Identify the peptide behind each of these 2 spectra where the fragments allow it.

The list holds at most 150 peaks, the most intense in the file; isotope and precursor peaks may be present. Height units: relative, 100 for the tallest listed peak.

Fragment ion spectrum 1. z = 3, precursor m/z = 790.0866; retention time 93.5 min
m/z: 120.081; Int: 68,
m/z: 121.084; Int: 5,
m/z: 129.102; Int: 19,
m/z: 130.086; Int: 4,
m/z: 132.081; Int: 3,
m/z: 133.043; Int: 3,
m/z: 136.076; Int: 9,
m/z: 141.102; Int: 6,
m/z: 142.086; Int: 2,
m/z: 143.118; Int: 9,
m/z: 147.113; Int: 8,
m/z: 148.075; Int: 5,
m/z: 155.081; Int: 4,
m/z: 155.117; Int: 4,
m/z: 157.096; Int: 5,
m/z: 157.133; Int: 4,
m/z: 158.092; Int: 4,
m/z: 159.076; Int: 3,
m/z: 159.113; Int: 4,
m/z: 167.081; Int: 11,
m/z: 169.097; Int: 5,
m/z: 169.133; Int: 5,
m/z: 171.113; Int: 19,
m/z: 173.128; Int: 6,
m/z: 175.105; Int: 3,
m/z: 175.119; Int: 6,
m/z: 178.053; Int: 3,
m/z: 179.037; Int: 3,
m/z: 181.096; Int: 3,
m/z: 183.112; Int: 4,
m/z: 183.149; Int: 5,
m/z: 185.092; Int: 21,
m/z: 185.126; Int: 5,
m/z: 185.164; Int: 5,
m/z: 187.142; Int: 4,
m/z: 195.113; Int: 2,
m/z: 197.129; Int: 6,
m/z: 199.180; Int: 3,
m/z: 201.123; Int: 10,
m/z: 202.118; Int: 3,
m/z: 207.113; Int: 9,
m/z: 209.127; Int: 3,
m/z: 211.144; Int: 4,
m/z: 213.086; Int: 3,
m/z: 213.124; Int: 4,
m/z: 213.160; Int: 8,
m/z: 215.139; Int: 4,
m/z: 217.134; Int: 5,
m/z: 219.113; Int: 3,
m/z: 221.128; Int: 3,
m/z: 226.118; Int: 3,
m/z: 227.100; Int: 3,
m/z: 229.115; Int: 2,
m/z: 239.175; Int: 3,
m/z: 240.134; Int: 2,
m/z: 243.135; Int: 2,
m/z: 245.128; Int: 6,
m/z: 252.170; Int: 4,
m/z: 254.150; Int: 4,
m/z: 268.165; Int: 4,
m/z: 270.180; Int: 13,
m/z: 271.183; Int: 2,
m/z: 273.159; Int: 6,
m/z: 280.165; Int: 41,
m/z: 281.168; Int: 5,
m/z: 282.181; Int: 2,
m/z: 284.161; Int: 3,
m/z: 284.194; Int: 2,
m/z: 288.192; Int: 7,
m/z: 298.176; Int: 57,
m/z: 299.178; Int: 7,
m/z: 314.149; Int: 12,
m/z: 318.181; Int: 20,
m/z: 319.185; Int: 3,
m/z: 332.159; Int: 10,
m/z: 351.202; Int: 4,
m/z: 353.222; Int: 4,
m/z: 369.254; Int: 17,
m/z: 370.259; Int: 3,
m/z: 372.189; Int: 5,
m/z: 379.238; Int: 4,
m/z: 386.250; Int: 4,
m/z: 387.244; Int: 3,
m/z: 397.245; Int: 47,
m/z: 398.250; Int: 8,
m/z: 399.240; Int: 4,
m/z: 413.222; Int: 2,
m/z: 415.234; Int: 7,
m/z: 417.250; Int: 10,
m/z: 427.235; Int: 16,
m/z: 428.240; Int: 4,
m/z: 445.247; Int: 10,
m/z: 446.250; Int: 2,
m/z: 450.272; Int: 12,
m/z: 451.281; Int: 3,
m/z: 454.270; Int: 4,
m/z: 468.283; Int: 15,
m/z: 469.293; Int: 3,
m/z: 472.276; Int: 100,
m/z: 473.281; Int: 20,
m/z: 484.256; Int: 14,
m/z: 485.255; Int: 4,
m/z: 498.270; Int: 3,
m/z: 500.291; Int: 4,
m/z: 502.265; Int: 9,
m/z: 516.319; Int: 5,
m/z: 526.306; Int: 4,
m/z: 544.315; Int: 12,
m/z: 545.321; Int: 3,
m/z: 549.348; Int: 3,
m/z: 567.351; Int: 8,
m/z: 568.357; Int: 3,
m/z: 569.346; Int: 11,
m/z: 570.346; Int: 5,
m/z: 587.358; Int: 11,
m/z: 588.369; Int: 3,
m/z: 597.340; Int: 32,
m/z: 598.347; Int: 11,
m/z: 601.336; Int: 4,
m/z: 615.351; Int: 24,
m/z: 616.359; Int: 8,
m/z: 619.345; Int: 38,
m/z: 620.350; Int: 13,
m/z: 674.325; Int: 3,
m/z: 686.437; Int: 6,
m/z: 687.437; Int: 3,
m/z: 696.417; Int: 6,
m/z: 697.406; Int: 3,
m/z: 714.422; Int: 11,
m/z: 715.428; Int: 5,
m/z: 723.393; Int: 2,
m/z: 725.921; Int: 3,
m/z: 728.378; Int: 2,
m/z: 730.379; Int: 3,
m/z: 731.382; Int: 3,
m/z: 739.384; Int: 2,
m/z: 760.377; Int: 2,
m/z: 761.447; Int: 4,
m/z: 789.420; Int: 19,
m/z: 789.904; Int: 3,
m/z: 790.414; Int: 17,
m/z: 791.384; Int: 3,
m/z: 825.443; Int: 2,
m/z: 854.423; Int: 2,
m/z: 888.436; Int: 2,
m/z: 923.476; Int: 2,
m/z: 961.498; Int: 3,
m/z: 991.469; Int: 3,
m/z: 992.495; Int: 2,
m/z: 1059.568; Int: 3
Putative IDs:
1. AVFPSIVGRPRHQGVM(ox)VGMGQK picked at isotope +1: 35%
2. AVFPSIVGRPRHQ(deam)GVM(ox)VGMGQK: 25%
3. AVFPSIVGRPRHQGVMVGM(ox)GQK picked at isotope +1: 5%
4. AVFPSIVGRPRHQGVM(ox)VGMGQ(deam)K: 5%
Peak labels (best match): 120.081 Imm-F | 121.084 Imm-F isotope | 129.102 y1-H2O | 130.086 y1-NH3 | 143.118 a2 | 147.113 y1 | 171.113 b2 | 270.180 internal IVG | 271.183 internal IVG isotope | 280.165 internal PSI-H2O | 281.168 internal PSI-H2O isotope | 298.176 internal PSI | 299.178 internal PSI isotope | 314.149 internal FPS-H2O | 318.181 b3 | 319.185 b3 isotope | 332.159 internal FPS | 387.244 a4 | 397.245 internal PSIV | 398.250 internal PSIV isotope | 415.234 b4 | 445.247 internal FPSI | 446.250 internal FPSI isotope | 454.270 internal PSIVG | 484.256 b5-H2O | 485.255 b5-H2O isotope | 502.265 b5 | 587.358 a6 | 588.369 a6 isotope | 597.340 b6-H2O | 598.347 b6-H2O isotope | 615.351 b6 | 616.359 b6 isotope | 714.422 b7 | 715.428 b7 isotope

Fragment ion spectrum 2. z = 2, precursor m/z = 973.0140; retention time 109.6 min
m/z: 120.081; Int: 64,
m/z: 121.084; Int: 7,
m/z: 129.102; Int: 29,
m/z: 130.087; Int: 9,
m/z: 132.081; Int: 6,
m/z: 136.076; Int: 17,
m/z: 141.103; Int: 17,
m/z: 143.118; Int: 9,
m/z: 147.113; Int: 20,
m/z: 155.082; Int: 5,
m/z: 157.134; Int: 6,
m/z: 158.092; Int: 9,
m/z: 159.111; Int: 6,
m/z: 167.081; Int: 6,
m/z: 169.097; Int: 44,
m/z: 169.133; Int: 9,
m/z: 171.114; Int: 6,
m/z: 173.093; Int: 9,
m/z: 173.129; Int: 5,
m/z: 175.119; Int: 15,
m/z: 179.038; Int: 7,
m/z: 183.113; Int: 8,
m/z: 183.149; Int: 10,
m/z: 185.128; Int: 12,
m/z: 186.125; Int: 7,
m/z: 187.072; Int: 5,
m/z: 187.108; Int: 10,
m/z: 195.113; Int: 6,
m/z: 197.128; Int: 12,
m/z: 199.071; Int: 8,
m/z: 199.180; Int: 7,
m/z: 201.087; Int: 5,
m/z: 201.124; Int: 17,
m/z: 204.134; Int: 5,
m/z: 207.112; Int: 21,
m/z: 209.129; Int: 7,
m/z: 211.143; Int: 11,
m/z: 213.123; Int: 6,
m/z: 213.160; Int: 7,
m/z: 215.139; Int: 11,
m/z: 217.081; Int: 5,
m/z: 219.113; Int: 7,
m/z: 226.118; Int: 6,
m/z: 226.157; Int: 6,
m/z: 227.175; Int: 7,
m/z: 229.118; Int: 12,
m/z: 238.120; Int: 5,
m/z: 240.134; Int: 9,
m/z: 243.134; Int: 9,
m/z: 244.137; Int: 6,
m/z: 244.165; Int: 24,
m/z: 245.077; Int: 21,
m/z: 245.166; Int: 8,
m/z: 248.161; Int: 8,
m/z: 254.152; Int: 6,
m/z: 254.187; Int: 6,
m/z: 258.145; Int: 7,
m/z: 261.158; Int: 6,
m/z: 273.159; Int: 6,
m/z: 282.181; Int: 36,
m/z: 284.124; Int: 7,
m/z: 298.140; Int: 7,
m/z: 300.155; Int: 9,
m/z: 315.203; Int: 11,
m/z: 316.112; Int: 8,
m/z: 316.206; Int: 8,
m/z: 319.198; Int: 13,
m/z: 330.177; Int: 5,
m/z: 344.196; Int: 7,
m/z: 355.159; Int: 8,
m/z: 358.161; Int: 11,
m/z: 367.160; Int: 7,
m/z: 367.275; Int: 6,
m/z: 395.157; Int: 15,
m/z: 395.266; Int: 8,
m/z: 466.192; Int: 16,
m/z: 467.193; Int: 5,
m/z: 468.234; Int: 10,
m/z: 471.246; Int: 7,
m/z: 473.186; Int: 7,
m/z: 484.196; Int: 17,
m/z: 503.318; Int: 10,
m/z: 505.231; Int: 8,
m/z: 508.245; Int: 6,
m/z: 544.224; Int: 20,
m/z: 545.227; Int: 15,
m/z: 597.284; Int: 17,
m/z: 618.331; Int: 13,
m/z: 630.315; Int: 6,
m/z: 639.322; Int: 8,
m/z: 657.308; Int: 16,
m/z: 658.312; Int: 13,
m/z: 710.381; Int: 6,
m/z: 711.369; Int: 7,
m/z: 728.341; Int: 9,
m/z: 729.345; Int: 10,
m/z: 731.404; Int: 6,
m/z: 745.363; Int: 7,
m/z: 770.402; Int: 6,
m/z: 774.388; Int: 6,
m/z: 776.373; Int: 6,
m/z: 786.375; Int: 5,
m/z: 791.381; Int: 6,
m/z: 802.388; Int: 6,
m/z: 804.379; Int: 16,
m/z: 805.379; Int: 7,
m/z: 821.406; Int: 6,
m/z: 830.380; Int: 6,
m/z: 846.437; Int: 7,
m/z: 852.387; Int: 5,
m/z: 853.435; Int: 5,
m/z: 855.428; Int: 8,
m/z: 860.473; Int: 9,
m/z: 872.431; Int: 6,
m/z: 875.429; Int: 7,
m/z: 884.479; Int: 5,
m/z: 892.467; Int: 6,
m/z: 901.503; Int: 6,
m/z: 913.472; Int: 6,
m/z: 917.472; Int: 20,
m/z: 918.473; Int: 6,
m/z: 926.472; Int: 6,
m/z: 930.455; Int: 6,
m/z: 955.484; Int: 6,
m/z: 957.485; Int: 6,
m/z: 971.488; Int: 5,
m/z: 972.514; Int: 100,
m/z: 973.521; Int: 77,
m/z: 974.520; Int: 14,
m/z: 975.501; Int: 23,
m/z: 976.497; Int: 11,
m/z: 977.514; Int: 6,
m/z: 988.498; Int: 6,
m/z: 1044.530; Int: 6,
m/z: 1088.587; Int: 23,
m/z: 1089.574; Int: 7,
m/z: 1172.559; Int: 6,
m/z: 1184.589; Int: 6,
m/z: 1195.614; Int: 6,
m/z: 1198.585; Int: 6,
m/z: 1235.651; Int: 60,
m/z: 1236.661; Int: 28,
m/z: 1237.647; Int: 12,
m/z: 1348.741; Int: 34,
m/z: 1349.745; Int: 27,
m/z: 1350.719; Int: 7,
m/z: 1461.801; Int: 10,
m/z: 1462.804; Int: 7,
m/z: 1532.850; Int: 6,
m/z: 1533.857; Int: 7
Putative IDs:
1. EN(deam)APAIIFIDEIDAIATK: 98%
Modifications: deamidation on N2 | Chemical formula: C88H141N19O30 | Monoisotopic mass: 1944.0092 Da | Error: +2.2 ppm | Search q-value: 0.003 | From protein: 26S proteasome regulatory subunit 6B (PSMC4, P43686) | Protein positions: 256-273
Peak labels: 120.081 Imm-F | 121.084 Imm-F isotope | 129.102 y1-H2O | 130.087 y1-NH3 | 147.113 y1 | 217.081 a2 | 240.134 internal APA | 245.077 b2 | 248.161 y2 | 282.181 internal PAI | 284.124 internal N(deam)AP | 300.155 internal IDA | 316.112 b3 | 319.198 y3 | 355.159 internal N(deam)APA | 358.161 internal IDE | 395.157 b4-H2O | 395.266 internal PAII | 466.192 b5-H2O | 467.193 b5-H2O isotope | 471.246 internal IDEI | 473.186 internal DEID | 484.196 b5 | 503.318 y5 | 505.231 internal FIDE | 597.284 b6 | 618.331 y6 | 710.381 b7 | 860.473 y8 | 957.485 y9-H2O | 975.501 y9 | 976.497 y9 isotope | 977.514 y9 2nd isotope | 1088.587 y10 | 1089.574 y10 isotope | 1235.651 y11 | 1236.661 y11 isotope | 1237.647 y11 2nd isotope | 1348.741 y12 | 1349.745 y12 isotope | 1461.801 y13 | 1462.804 y13 isotope | 1532.850 y14 | 1533.857 y14 isotope

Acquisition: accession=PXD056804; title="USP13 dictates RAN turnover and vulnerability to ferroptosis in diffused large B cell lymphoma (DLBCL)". Derived from Homo sapiens. The study sought substrates of the deubiquitinase USP13, which is implicated in diffuse large B cell lymphoma. HEK293T cells were transfected with empty vector or a USP13 plasmid, and label-free LC-MS/MS was used to find proteins upregulated by USP13 overexpression and proteins co-immunoprecipitated with USP13. Two replicate runs per condition are included. HEK293T lysates or USP13 co-IP beads were reduced (DTT), alkylated (IAM), trypsin digested and desalted. Label-free nanoLC (Easy-nLC1200, C18, 66 min gradient) on a Q Exactive with HCD, MaxQuant search. Conditions of this sample: strain: HEK293T; material: cells; genotype: empty vector; medium: DMEM with 10% fetal bovine serum; time: 48 h after transfection. The digest was prepared with trypsin. Fragment spectra were generated by HCD and measured on Q Exactive.